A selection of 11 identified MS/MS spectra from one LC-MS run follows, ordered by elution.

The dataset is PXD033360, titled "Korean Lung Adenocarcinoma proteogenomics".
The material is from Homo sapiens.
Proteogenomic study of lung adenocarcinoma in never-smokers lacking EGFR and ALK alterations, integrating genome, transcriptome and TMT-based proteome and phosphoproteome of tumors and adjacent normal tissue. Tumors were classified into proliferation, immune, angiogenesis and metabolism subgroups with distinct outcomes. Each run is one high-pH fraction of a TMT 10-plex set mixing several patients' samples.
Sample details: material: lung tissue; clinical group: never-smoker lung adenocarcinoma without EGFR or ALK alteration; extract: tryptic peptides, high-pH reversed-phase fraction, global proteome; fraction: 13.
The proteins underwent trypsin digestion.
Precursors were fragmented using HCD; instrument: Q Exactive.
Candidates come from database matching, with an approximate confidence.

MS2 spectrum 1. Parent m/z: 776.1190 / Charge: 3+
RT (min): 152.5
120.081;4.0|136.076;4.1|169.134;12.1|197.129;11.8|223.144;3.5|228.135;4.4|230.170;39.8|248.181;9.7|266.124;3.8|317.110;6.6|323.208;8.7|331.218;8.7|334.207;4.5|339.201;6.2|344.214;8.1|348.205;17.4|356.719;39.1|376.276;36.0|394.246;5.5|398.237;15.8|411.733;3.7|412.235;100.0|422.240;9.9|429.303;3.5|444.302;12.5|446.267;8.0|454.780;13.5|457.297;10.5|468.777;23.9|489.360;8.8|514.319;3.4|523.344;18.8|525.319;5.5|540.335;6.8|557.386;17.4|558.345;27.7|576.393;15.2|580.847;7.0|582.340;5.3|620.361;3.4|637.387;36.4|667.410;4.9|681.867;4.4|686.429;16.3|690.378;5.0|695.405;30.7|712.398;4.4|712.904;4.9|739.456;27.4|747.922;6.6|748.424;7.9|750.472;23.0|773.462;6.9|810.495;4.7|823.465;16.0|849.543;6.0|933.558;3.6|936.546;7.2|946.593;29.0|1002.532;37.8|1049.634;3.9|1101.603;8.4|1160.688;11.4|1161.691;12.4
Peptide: [+229.1629]-NLTHQIINTDPVINFK[+229.1629] via the M+1 peak 0.99
Molecular formula: C100[13C]8H175N25[15N]2O29 | Theoretical neutral mass: 2324.3258 Da | Intensity explained: 59% | Organism: Homo sapiens | Order taken from the database: T9-D10
Peak labels: 120.081 = Imm-F | 169.134 = int(PV-CO) | 197.129 = int(PV) | 228.135 = int(IN) | 230.170 = whole tag | 266.124 = int(HQ) | 339.201 = b_4-H2O++ | 344.214 = b_1 | 348.205 = b_4++ | 376.276 = y_1 | 412.235 = b_5++ | 429.303 = a_2 | 457.297 = b_2 | 468.777 = b_6++ | 523.344 = y_2 | 525.319 = b_7++ | 540.335 = b_3-H2O | 558.345 = b_3 | 582.340 = b_8++ | 620.361 = y_3-NH3 | 637.387 = y_3 | 667.410 = a_4 | 681.867 = b_10-NH3++ | 690.378 = b_10++ | 695.405 = b_4 | 750.472 = y_4 | 823.465 = b_5 | 849.543 = y_5 | 936.546 = b_6 | 946.593 = y_6 | 1049.634 = b_7

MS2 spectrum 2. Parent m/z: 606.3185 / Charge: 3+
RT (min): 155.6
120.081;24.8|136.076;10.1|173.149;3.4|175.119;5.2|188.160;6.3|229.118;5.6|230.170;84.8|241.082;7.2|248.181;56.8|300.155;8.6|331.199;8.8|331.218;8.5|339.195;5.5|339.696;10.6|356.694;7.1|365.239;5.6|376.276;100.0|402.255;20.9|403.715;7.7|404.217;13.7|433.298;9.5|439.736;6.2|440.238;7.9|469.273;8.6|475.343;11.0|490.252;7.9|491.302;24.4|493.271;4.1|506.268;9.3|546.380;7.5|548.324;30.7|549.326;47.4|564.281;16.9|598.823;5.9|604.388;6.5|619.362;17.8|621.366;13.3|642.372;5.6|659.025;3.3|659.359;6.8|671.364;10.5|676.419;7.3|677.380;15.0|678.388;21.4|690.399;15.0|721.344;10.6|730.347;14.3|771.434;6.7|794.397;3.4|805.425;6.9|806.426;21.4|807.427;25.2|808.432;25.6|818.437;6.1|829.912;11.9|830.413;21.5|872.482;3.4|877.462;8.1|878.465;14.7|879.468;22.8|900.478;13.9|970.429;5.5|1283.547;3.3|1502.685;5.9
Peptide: [+229.1629]-TAFQEALDAAGDK[+229.1629], carrying a sodium ion in place of a proton (+21.982 Da) at an undetermined site 0.90
Organism: Homo sapiens
Peak labels: 120.081 = Imm-F | 230.170 = whole tag | 331.218 = b_1 | 376.276 = y_1 | 402.255 = b_2 | 491.302 = y_2 | 506.268 = y_8++ | 548.324 = y_3 | 549.326 = b_3 | 619.362 = y_4 | 677.380 = b_4 | 690.399 = y_5 | 806.426 = b_5 | 877.462 = b_6

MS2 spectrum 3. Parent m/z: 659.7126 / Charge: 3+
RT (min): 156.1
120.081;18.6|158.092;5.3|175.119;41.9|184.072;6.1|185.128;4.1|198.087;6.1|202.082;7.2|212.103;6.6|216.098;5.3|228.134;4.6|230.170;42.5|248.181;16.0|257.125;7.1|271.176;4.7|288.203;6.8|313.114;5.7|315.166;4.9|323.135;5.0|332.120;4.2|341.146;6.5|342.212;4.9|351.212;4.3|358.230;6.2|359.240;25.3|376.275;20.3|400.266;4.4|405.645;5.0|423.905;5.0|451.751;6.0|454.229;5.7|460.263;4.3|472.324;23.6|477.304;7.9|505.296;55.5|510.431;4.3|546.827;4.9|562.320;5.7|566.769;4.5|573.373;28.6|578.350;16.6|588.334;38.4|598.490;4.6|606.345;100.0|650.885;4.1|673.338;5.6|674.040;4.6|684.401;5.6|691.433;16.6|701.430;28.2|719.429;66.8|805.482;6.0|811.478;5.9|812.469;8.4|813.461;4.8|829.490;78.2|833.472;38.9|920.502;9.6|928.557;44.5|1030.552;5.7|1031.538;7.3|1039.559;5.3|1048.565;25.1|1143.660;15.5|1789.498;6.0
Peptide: [+229.1629]-AGFTLNSQVQQTIALR via the M+1 peak 0.99
Molecular formula: C84[13C]4H147N24[15N]O26 | Theoretical neutral mass: 1975.1054 Da | Intensity explained: 83% | Organism: Homo sapiens | Order taken from the database: A1-G2
Peak labels: 120.081 = Imm-F | 158.092 = y_1-NH3 | 175.119 = y_1 | 184.072 = int(NS-H2O) | 185.128 = int(IA) | 198.087 = int(SQ-H2O) | 202.082 = int(NS) | 216.098 = int(SQ) | 228.134 = int(LN) | 230.170 = whole tag | 257.125 = int(QQ) | 271.176 = y_2-NH3 | 288.203 = y_2 | 315.166 = int(LNS) | 342.212 = y_3-NH3 | 358.230 = b_2 | 359.240 = y_3 | 472.324 = y_4 | 477.304 = a_3 | 505.296 = b_3 | 573.373 = y_5 | 578.350 = a_4 | 588.334 = b_4-H2O | 606.345 = b_4 | 684.401 = y_6-NH3 | 691.433 = a_5 | 701.430 = y_6 | 719.429 = b_5 | 805.482 = a_6 | 811.478 = y_7-H2O | 812.469 = y_7-NH3 | 829.490 = y_7 | 833.472 = b_6 | 920.502 = b_7 | 928.557 = y_8 | 1030.552 = b_8-H2O | 1031.538 = b_8-NH3 | 1048.565 = b_8

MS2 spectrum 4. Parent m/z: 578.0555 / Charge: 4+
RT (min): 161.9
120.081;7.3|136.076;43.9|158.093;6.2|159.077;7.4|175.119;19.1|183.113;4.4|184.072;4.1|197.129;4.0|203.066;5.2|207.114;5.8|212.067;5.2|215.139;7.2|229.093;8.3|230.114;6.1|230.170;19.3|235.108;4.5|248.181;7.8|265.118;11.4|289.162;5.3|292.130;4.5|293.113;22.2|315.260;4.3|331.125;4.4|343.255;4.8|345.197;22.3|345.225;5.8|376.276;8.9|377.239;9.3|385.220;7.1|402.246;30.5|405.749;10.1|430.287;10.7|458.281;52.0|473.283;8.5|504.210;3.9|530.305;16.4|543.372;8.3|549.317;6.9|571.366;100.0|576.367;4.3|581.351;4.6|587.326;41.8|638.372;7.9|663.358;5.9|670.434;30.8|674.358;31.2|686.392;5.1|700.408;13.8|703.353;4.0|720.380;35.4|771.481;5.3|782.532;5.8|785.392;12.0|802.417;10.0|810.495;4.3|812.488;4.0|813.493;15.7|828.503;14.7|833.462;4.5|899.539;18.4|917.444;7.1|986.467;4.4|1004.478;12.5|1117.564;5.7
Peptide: [+229.1629]-DLLVTGAYEISDQSGGAGGLR via the M+1 peak 0.99
Molecular formula: C96[13C]4H163N26[15N]O35 | Theoretical neutral mass: 2307.1909 Da | Intensity explained: 74% | Organism: Homo sapiens | Order taken from the database: Y8-E9, G19-L20
Peak labels: 136.076 = Imm-Y | 158.093 = y_1-NH3 | 159.077 = int(TG) | 175.119 = y_1 | 203.066 = int(SD) | 207.114 = int(AY-CO) | 230.114 = int(TGA) | 230.170 = whole tag | 235.108 = int(AY) | 265.118 = int(YE-CO) | 292.130 = int(GAY) | 293.113 = int(YE) | 331.125 = int(SDQ) | 345.197 = b_1 | 345.225 = y_3 | 385.220 = y_4-NH3 | 402.246 = y_4 | 430.287 = a_2 | 458.281 = b_2 | 473.283 = y_5 | 530.305 = y_6 | 543.372 = a_3 | 571.366 = b_3 | 587.326 = y_7 | 670.434 = b_4 | 674.358 = y_8 | 771.481 = b_5 | 785.392 = y_9-NH3 | 802.417 = y_9 | 810.495 = b_6-H2O | 828.503 = b_6 | 899.539 = b_7 | 917.444 = y_10 | 986.467 = y_11-H2O | 1004.478 = y_11 | 1117.564 = y_12

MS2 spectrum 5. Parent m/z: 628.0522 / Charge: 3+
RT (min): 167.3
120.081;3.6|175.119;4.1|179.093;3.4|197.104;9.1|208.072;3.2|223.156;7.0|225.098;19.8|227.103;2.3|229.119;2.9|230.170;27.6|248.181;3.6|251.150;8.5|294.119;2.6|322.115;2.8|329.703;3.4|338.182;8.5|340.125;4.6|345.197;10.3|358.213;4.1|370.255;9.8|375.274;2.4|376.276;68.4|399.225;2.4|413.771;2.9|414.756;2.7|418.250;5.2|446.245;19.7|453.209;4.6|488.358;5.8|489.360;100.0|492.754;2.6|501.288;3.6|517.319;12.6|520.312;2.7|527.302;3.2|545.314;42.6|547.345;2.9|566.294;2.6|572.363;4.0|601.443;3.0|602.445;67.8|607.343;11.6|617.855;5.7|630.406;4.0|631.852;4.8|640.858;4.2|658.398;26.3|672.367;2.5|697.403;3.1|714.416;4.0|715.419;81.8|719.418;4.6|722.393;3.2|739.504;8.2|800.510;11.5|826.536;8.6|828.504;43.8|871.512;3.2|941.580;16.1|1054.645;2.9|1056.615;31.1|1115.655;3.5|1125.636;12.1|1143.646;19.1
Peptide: [+229.1629]-DTVLGLLDSHLIK[+229.1629] 0.99
Molecular formula: C80[13C]8H150N18[15N]2O24 | Theoretical neutral mass: 1881.1341 Da | Precursor mass error: +0.4 ppm | Intensity explained: 88% | Organism: Homo sapiens | Order taken from the database: none
Peak labels: 197.104 = int(SH-CO) | 223.156 = int(HL-CO) | 225.098 = int(SH) | 229.119 = int(LD) | 230.170 = whole tag | 251.150 = int(HL) | 322.115 = int(DSH-H2O) | 338.182 = int(SHL) | 340.125 = int(DSH) | 345.197 = b_1 | 370.255 = y_4++ | 376.276 = y_1 | 399.225 = int(GLLD) | 413.771 = y_5++ | 418.250 = a_2 | 446.245 = b_2 | 453.209 = int(LDSH) | 489.360 = y_2 | 517.319 = a_3 | 527.302 = b_3-H2O | 545.314 = b_3 | 602.445 = y_3 | 630.406 = a_4 | 631.852 = b_10-H2O++ | 640.858 = b_10++ | 658.398 = b_4 | 697.403 = b_11++ | 715.419 = b_5 | 739.504 = y_4 | 800.510 = a_6 | 826.536 = y_5 | 828.504 = b_6 | 941.580 = b_7 | 1054.645 = y_7 | 1056.615 = b_8 | 1115.655 = a_9 | 1125.636 = b_9-H2O | 1143.646 = b_9

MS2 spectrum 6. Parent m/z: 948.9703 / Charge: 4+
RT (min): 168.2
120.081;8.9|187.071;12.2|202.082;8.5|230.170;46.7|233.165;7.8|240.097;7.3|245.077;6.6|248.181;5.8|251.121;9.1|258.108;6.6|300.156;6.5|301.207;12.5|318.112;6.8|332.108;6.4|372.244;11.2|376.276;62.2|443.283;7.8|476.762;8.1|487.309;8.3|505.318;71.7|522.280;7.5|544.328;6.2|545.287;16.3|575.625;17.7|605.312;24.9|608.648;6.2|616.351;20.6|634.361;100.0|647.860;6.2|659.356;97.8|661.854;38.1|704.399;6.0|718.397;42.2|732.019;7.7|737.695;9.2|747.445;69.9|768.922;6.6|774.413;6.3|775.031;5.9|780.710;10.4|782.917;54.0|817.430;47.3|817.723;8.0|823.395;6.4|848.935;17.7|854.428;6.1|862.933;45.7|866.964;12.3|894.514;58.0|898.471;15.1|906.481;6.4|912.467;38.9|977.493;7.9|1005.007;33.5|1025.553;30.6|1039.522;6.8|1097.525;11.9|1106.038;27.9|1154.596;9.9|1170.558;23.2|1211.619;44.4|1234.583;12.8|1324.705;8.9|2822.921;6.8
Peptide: [+229.1629]-AAATDHRQELIEC[+57.0215]VANSDEQLGEMFLEEK[+229.1629] via the M+1 peak 0.99
Molecular formula: C155[13C]8H261N41[15N]2O56S2 | Theoretical neutral mass: 3790.8548 Da | Intensity explained: 85% | Organism: Homo sapiens | Order taken from the database: H6-R7, Q8-E9, A15-N16, S17-D18
Peak labels: 120.081 = Imm-F | 187.071 = int(GE) | 202.082 = int(NS) | 230.170 = whole tag | 240.097 = int(QE-H2O) | 245.077 = int(DE) | 258.108 = int(QE) | 300.156 = int(LGE) | 301.207 = b_1 | 318.112 = int(GEM) | 332.108 = int(SDE) | 372.244 = b_2 | 376.276 = y_1 | 443.283 = b_3 | 476.762 = b_7++ | 487.309 = y_2-H2O | 505.318 = y_2 | 522.280 = b_12+++ | 544.328 = b_4 | 575.625 = b_13+++ | 605.312 = b_9++ | 608.648 = b_14+++ | 616.351 = y_3-H2O | 634.361 = y_3 | 659.356 = b_5 | 661.854 = b_10++ | 718.397 = b_11++ | 737.695 = b_18+++ | 747.445 = y_4 | 780.710 = b_19+++ | 782.917 = b_12++ | 823.395 = b_20+++ | 854.428 = b_13-NH3++ | 862.933 = b_13++ | 894.514 = y_5 | 912.467 = b_14++ | 1005.007 = b_16++ | 1025.553 = y_6 | 1039.522 = b_17-H2O++ | 1097.525 = b_18-NH3++ | 1106.038 = b_18++ | 1154.596 = y_7 | 1170.558 = b_19++ | 1211.619 = y_8 | 1234.583 = b_20++ | 1324.705 = y_9

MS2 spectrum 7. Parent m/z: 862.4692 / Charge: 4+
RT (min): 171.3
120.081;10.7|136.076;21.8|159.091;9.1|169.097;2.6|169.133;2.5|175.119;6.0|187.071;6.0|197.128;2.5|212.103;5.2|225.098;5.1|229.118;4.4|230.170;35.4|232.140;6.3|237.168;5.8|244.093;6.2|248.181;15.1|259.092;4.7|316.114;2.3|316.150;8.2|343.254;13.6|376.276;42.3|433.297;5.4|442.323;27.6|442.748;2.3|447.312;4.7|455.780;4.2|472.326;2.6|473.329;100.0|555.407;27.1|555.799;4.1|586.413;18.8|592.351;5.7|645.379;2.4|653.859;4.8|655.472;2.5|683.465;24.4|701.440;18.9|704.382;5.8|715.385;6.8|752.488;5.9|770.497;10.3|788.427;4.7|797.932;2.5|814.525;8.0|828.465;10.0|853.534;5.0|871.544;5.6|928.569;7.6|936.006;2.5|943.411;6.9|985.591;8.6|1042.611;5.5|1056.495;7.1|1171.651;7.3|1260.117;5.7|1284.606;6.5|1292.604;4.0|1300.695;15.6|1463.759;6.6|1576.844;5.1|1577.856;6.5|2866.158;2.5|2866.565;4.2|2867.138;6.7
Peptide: [+229.1629]-LVIQSTGGGEEYLPVSHTC[+57.0215]FNLLDLPK[+229.1629] via the M+1 peak 0.95
Molecular formula: C150[13C]8H251N35[15N]2O46S | Theoretical neutral mass: 3444.8369 Da | Intensity explained: 75% | Organism: Homo sapiens | Order taken from the database: P14-N21
Peak labels: 120.081 = Imm-F | 136.076 = Imm-Y | 169.133 = int(PV-CO) | 187.071 = int(GE) | 197.128 = int(PV) | 225.098 = int(SH) | 229.118 = int(LD) | 230.170 = whole tag | 237.168 = y_2++ | 244.093 = int(GGE) | 259.092 = int(EE) | 316.114 = int(GEE) | 343.254 = b_1 | 376.276 = y_1 | 442.323 = b_2 | 473.329 = y_2 | 555.407 = b_3 | 586.413 = y_3 | 655.472 = a_4 | 683.465 = b_4 | 701.440 = y_4 | 752.488 = b_5-H2O | 770.497 = b_5 | 814.525 = y_5 | 853.534 = b_6-H2O | 871.544 = b_6 | 928.569 = b_7 | 985.591 = b_8 | 1042.611 = b_9 | 1171.651 = b_10 | 1260.117 = b_21++ | 1300.695 = b_11 | 1463.759 = b_12 | 1576.844 = b_13 | 1577.856 = b_13 M+1

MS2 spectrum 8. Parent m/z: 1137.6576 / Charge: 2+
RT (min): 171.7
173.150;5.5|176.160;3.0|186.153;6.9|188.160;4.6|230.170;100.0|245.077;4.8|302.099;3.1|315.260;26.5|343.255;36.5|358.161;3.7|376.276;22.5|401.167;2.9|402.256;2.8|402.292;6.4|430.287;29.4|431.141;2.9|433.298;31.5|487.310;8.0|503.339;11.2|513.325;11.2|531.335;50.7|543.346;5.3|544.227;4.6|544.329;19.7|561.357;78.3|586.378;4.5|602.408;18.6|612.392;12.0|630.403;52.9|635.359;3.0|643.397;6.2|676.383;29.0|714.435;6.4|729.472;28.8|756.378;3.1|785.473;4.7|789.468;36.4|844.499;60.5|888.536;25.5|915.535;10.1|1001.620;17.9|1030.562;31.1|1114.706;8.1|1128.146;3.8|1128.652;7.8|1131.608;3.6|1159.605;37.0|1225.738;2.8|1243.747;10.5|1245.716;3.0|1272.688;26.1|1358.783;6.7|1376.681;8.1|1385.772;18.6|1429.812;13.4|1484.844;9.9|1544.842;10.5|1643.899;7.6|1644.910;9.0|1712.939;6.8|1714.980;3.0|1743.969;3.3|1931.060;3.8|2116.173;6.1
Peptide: [+229.1629]-LSTVVDADEIIVLDQGK[+229.1629] via the M+1 peak 0.99
Molecular formula: C95[13C]8H175N21[15N]2O33 | Theoretical neutral mass: 2272.2932 Da | Intensity explained: 92% | Organism: Homo sapiens | Order taken from the database: none
Peak labels: 230.170 = whole tag | 245.077 = int(DE) | 302.099 = int(DAD) | 315.260 = a_1 | 343.255 = b_1 | 358.161 = int(DEI) | 376.276 = y_1 | 401.167 = int(VDAD) | 402.292 = a_2 | 430.287 = b_2 | 431.141 = int(DADE) | 433.298 = y_2 | 503.339 = a_3 | 513.325 = b_3-H2O | 531.335 = b_3 | 543.346 = y_3-H2O | 544.329 = y_3-NH3 | 561.357 = y_3 | 602.408 = a_4 | 612.392 = b_4-H2O | 630.403 = b_4 | 676.383 = y_4 | 729.472 = b_5 | 789.468 = y_5 | 844.499 = b_6 | 888.536 = y_6 | 915.535 = b_7 | 1001.620 = y_7 | 1030.562 = b_8 | 1114.706 = y_8 | 1128.146 = precursor-H2O++ | 1128.652 = precursor-NH3++ | 1131.608 = a_9 | 1159.605 = b_9 | 1225.738 = y_9-H2O | 1243.747 = y_9 | 1272.688 = b_10 | 1358.783 = y_10 | 1385.772 = b_11 | 1429.812 = y_11 | 1484.844 = b_12 | 1544.842 = y_12 | 1643.899 = y_13 | 1644.910 = y_13 M+1 | 1712.939 = b_14 | 1931.060 = y_16

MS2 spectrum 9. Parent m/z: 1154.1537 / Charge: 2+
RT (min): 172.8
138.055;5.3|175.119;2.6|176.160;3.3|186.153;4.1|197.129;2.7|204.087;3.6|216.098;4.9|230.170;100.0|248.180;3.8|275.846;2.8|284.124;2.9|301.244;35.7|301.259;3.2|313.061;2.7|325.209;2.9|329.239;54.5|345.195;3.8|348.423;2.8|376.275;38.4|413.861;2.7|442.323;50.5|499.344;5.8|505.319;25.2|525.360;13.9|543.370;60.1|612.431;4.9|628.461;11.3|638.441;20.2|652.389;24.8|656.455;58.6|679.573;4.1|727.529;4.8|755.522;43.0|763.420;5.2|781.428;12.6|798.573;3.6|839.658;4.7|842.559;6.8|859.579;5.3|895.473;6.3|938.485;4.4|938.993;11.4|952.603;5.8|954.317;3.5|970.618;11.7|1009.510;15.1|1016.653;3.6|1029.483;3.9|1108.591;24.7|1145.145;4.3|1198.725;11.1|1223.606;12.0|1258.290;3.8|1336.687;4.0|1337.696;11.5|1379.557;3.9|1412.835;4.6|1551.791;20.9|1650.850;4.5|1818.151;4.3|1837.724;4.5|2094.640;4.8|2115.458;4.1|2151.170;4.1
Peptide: [+229.1629]-VLTLVSQIDVNNEFEK[+229.1629] via the M+1 peak 0.99
Molecular formula: C98[13C]8H174N22[15N]2O32 | Theoretical neutral mass: 2305.2935 Da | Intensity explained: 84% | Organism: Homo sapiens | Order taken from the database: none
Peak labels: 216.098 = int(SQ) | 230.170 = whole tag | 301.244 = a_1 | 329.239 = b_1 | 376.275 = y_1 | 442.323 = b_2 | 505.319 = y_2 | 525.360 = b_3-H2O | 543.370 = b_3 | 628.461 = a_4 | 638.441 = b_4-H2O | 652.389 = y_3 | 656.455 = b_4 | 727.529 = a_5 | 755.522 = b_5 | 763.420 = y_4-H2O | 781.428 = y_4 | 842.559 = b_6 | 895.473 = y_5 | 952.603 = b_7-H2O | 970.618 = b_7 | 1009.510 = y_6 | 1108.591 = y_7 | 1145.145 = precursor-NH3++ | 1198.725 = b_9 | 1223.606 = y_8 | 1336.687 = y_9 | 1337.696 = y_9 M+1 | 1551.791 = y_11 | 1650.850 = y_12

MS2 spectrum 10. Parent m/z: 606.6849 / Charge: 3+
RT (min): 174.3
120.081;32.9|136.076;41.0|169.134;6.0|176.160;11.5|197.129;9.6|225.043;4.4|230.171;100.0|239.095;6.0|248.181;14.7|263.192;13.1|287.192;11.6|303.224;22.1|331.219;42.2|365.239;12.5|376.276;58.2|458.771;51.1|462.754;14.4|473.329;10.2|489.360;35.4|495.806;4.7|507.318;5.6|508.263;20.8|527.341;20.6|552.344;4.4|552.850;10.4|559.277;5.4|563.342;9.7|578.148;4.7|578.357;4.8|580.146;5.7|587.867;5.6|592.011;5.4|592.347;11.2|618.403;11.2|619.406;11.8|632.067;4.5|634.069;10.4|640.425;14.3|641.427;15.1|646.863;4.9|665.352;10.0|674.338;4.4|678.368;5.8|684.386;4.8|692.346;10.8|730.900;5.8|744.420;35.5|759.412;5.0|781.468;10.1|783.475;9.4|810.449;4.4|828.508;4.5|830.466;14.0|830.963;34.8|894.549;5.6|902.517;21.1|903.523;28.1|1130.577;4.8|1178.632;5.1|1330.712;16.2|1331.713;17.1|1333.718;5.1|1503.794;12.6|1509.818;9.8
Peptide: [+229.1629]-TPVLFDIYEIK[+229.1629] plus a sodium ion in place of a proton (+21.982 Da), site not determined 0.90
Organism: Homo sapiens
Peak labels: 120.081 = Imm-F | 136.076 = Imm-Y | 230.171 = whole tag | 303.224 = a_1 | 331.219 = b_1 | 376.276 = y_1 | 489.360 = y_2 | 527.341 = b_3 | 618.403 = y_3 | 640.425 = b_4 | 744.420 = y_10++ | 781.468 = y_4 | 894.549 = y_5 | 1178.632 = y_7

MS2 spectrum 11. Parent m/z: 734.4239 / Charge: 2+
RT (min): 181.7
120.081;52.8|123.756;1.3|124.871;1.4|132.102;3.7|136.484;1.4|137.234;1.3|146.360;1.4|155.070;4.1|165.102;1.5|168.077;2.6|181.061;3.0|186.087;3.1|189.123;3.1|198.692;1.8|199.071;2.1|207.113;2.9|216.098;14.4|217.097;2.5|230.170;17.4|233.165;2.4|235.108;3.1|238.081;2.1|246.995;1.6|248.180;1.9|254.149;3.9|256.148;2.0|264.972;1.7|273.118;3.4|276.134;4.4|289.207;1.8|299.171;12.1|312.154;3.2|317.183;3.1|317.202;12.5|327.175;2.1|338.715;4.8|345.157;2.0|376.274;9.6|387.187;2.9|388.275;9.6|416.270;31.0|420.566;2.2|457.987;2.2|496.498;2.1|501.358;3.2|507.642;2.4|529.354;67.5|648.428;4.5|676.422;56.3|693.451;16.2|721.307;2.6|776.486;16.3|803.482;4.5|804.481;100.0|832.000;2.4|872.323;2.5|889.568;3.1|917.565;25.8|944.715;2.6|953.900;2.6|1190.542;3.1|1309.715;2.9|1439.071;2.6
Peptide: [+229.1629]-SVLFQIFSQGI 0.99
Molecular formula: C67[13C]4H111N14[15N]O18 | Theoretical neutral mass: 1466.8336 Da | Precursor mass error: -0.2 ppm | Intensity explained: 81% | Organism: Homo sapiens | Order taken from the database: F7-S8
Peak labels: 120.081 = Imm-F | 132.102 = y_1 | 186.087 = int(QG) | 189.123 = y_2 | 207.113 = int(FS-CO) | 216.098 = int(SQ) | 217.097 = int(FS-H2O) | 230.170 = whole tag | 235.108 = int(FS) | 273.118 = int(SQG) | 276.134 = int(FQ) | 289.207 = a_1 | 299.171 = y_3-H2O | 317.183 = y_3 | 317.202 = b_1 | 387.187 = y_4-NH3 | 388.275 = a_2 | 416.270 = b_2 | 501.358 = a_3 | 529.354 = b_3 | 648.428 = a_4 | 676.422 = b_4 | 776.486 = a_5 | 804.481 = b_5 | 889.568 = a_6 | 917.565 = b_6